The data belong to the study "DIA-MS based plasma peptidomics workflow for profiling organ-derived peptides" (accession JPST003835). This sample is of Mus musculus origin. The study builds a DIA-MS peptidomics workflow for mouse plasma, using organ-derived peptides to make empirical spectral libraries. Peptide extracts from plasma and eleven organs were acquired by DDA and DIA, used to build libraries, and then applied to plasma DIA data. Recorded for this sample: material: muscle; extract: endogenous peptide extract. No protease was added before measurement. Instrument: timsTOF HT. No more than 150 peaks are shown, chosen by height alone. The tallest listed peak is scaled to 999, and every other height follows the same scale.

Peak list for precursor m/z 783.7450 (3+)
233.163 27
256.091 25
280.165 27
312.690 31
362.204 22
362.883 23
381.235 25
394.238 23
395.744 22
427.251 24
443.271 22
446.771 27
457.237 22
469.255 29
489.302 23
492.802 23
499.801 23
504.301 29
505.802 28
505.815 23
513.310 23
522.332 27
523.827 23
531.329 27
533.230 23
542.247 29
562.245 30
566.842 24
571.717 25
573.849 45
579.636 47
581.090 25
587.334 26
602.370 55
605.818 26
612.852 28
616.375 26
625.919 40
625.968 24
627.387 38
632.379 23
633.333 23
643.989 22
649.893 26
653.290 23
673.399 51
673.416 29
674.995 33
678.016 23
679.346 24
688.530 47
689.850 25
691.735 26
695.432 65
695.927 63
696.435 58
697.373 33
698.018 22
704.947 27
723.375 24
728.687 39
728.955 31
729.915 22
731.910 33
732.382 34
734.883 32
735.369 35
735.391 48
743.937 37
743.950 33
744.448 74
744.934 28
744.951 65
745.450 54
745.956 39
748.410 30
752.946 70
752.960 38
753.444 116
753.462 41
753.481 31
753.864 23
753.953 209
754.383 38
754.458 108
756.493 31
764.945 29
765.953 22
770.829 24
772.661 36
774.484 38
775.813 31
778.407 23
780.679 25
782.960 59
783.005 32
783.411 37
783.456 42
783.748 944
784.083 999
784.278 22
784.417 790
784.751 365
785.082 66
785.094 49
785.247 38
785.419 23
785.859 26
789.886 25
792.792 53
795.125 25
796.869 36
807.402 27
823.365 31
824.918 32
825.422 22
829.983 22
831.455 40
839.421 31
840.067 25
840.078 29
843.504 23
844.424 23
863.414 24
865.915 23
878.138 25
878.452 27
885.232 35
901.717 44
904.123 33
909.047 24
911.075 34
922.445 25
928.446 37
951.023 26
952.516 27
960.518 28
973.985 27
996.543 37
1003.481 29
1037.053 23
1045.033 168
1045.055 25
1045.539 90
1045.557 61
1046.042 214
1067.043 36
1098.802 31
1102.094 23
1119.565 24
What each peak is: {"784.083": "parent^3 iso1", "783.748": "parent^3", "784.417": "parent^3 iso2", "784.751": "parent^3 iso3", "1046.042": "y20^2 iso2", "1045.033": "y20^2", "1045.539": "y20^2 iso1", "602.370": "y6", "673.399": "y7", "562.245": "b5", "233.163": "a2", "973.985": "b18^2", "531.329": "y5", "843.504": "y9", "865.915": "b16-NH3^2", "753.864": "b13^2", "729.915": "y14^2", "829.983": "y16^2"}
Assignment: FLGDEETVRKAMEAVAAQGKAK
Conf.: fairly high
Cleavages seen: 9 of 21
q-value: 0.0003
Protein's organism: Mus musculus
Measured neutral mass: 2348.213 Da